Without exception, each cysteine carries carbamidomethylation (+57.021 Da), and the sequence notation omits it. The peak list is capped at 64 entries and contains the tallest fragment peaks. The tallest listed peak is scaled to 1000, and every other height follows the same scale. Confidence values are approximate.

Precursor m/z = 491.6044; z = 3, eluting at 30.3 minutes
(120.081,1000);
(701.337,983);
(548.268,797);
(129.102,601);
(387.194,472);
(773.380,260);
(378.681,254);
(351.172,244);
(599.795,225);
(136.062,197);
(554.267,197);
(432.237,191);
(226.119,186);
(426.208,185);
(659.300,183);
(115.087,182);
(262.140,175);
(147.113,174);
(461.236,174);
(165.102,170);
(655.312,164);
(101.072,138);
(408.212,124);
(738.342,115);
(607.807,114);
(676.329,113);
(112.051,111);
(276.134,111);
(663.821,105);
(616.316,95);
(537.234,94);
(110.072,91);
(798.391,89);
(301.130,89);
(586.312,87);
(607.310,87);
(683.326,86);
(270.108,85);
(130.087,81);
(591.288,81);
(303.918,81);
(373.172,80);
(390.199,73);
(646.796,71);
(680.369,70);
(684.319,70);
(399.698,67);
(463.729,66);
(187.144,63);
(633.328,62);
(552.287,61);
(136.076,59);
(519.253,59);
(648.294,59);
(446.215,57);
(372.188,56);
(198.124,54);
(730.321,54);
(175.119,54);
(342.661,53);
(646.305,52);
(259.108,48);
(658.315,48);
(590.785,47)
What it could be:
1. LKQLVDKETNER	90%
Mods: none; Share of listed intensity explained: 8%; Protein match: Desmoplakin (Dsp, E9Q557); Protein's organism: Mus musculus; Order taken from the database: L4-V5, D6-K7, T9-E11
Peak identities: 101.072 [imm(Q)], 175.119 [y1+], 446.215 [y7++], 519.253 [y4+], 552.287 [y9++], 607.310 [y10-H2O++], 607.807 [y10-NH3++], 616.316 [y10++], 648.294 [y5+], 680.369 [y11++]

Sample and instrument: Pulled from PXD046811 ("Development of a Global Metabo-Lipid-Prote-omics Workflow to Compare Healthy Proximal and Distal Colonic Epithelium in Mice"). The sample originates from Mus musculus. Experimental condition: genotype: wild type; health: healthy. The protease here was trypsin. Peptides were fragmented with HCD and the spectra were recorded on Q Exactive HF-X.